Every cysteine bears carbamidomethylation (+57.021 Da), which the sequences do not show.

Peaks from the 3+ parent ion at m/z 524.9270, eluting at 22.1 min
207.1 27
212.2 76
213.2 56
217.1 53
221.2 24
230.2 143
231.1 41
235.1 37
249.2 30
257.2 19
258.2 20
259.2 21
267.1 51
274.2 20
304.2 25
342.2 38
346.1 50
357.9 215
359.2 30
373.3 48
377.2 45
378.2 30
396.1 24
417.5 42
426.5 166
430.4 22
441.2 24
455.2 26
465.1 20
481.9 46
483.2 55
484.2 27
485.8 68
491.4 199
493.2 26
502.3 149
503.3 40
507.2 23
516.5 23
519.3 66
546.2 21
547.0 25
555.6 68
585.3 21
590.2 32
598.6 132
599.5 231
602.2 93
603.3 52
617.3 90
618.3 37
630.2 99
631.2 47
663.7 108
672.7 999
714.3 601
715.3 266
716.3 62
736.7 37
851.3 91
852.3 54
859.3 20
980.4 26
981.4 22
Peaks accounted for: 212.2 is b2-H2O+, 230.2 is b2+, 274.2 is y2+, 357.9 is y6++ or b9+++, 373.3 is y3+, 377.2 is b3+, 426.5 is y7++, 502.3 is y4+, 503.3 is y4+ isotope, 598.6 is y10++, 617.3 is y5+, 618.3 is y5+ isotope, 663.7 is y11-NH3++ or y11-H2O++, 672.7 is y11++, 714.3 is y6+, 715.3 is y6+ isotope, 851.3 is y7+, 852.3 is y7+ isotope, 859.3 is b7+, 980.4 is y8+
Interpretation: TKFSEEHPDEVVR
Probability correct: 99%
Alternative assignments: none
PTMs: none; Chemical formula: C68H105N19O24; Precursor mass error: +0.8 ppm; Share of listed intensity explained: 62%; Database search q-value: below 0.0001; From protein: Putative aliphatic sulfonates-binding protein (ssuA, P40400); Residues: 223-235; Neutral mass: 1571.759 Da; Order not fixed by the main ion series: T1-K2, S4-E5, V12-R13

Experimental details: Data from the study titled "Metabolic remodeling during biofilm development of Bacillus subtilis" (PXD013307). Organism of origin: Bacillus subtilis subsp. subtilis NCIB 3610 = ATCC 6051 = DSM 10. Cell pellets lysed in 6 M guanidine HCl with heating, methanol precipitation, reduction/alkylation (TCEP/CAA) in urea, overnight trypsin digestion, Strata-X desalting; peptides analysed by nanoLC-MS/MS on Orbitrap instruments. Experimental condition: strain: NCIB 3610; material: pellicle biofilm cells; time: 28 h. Proteolysis was carried out with trypsin. Spectra were acquired by HCD fragmentation. Fragment masses are of low resolution, good to about 0.5 m/z.